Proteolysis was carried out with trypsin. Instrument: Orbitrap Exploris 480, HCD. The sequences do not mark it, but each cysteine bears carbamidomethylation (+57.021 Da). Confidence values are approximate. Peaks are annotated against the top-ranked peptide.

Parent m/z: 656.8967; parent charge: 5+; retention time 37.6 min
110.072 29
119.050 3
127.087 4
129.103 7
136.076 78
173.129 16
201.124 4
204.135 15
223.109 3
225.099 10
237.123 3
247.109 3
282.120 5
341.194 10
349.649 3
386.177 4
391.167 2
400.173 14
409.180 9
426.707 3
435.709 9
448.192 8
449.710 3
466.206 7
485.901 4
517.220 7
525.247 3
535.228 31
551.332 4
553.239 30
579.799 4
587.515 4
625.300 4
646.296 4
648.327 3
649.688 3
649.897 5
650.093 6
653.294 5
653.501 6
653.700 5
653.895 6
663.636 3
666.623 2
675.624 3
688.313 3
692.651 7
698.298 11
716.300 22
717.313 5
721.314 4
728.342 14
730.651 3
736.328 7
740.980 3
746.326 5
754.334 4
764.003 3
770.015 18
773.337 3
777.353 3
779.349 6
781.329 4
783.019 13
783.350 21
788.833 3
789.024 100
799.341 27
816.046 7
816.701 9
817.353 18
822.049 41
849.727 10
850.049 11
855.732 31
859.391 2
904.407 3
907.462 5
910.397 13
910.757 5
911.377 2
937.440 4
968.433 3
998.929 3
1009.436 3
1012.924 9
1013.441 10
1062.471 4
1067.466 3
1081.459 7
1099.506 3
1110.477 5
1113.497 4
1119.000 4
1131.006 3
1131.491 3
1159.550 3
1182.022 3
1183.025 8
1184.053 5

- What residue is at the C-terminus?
  Lysine [K].

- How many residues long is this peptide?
  28 amino acid residues.

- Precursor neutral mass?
  3279.447 Da [(m/z − 1.00728) × 5].

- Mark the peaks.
  immonium H	110.072
y1-H2O	129.103
immonium Y	136.076
int. TV-CO	173.129
int. TV	201.124
y2	204.135
b2	225.099
b3	282.120
y3	341.194
b7-H2O 2+	349.649
b8-H2O 2+	400.173
b8 2+	409.180
b5-H2O	448.192
b9-H2O 2+	449.710
b5	466.206
y11 3+	485.901
a6	525.247
b6-H2O	535.228
y5	551.332
b6	553.239
y9 2+	579.799
y14 3+	625.300
y10 2+	648.327
p-H2O 5+	653.294
p-NH3 5+	653.501
p-NH3 5+ isotope	653.700
p-NH3 5+ 2nd isotope	653.895
y15 3+	663.636
y16 3+	692.651
b7-H2O	698.298
b7	716.300
y11 2+	728.342
y17 3+	736.328
y18 3+	770.015
b15-H2O 2+	773.337
y12-NH3 2+	777.353
y19 3+	789.024
b8-H2O	799.341
b8	817.353
y20 3+	822.049
y21 3+	855.732
y13 2+	859.391
y14 2+	937.440
y19 2+	1183.025

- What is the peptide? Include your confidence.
  1. HSGPSSYTVGTMSDRFDCHYCRQPLHGK | 99%

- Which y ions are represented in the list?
  y2, y3, y5, y9, y10, y11, y13, y14, y15, y16, y17, y18, y19, y20 and y21.

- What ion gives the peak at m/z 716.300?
  At m/z 716.300 the ion is b7, which denotes the first 7 residues (HSGPSSY), charge 1+.

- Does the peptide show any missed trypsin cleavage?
  Missed after R15 and R22; count 2.

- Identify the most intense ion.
  That's y19 3+ at m/z 789.024, in other words the last 19 residues (GTMSDRFDCHYCRQPLHGK), charge 3+.